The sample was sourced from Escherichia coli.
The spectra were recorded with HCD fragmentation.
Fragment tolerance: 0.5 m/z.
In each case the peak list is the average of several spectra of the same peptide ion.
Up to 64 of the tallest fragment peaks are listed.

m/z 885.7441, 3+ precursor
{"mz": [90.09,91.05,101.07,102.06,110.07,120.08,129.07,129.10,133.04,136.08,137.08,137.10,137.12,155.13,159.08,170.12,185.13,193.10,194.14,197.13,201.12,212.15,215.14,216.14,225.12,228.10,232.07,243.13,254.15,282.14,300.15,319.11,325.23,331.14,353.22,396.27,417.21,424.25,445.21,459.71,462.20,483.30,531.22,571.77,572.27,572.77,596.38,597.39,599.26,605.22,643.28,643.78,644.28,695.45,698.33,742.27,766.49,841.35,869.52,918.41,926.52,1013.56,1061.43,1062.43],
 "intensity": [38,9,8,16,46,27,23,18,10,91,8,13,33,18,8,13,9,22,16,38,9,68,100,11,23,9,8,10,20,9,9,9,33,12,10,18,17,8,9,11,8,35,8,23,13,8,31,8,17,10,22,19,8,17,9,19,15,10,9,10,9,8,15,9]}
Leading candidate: EIGYVH(cam)SDM(cam)GFDANS(cam)CAVLSAIGK (25%) / EIGYVHSDM(cam)GFDANS(cam)CAVLSAIGK(cam) (10%) / EIGYVH(cam)SDMGFDANS(cam)CAVLSAIGK(cam) (5%) / other (60%)
The peaks do not settle the modification site.
Interpreted peaks (top candidate):
a1	102.06
Imm-F	120.08
y1-H2O	129.07
Imm-Y	136.08
y3++	159.08
a2	215.14
b2-H2O	225.12
b2	243.13
b3	300.15
b4-H2O	445.21